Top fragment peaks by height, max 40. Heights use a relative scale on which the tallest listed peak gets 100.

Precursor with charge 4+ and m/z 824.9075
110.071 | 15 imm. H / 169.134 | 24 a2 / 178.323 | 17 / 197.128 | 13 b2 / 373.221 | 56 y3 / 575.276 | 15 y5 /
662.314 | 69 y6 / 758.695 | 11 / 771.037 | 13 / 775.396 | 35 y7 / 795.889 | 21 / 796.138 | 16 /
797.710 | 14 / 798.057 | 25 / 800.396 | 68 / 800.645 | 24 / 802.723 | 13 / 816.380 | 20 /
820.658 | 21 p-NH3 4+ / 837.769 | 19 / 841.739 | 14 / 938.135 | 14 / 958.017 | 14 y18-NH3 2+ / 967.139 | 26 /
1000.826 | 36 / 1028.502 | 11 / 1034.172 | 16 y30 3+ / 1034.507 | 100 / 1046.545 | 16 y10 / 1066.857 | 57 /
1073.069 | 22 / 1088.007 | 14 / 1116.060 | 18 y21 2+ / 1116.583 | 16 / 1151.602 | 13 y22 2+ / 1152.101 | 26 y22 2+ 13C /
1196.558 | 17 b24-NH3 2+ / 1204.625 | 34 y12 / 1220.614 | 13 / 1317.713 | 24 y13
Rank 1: VPTTSADDAHASPDQHVHLIGTGTLLSSDPTR
Match confidence: probable
Mods: none; Formula: C139H222N42O51; Bond coverage: 10 of 31; Neutral mass: 3295.601 Da; Stretches of unproven order: V1-P2, T3-H10, S12-L19, G21-T22, G23-L25, S28-D29, P30-R32

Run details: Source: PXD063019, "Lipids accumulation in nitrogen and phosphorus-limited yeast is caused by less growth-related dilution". The study covers Yarrowia lipolytica and Rhodotorula toruloides. Experimental condition: strain: IFO0880; material: cells; method: label-free data-dependent acquisition, Orbitrap Fusion Lumos. Cleavage enzyme: trypsin. The technique used to fragment the peptides was HCD.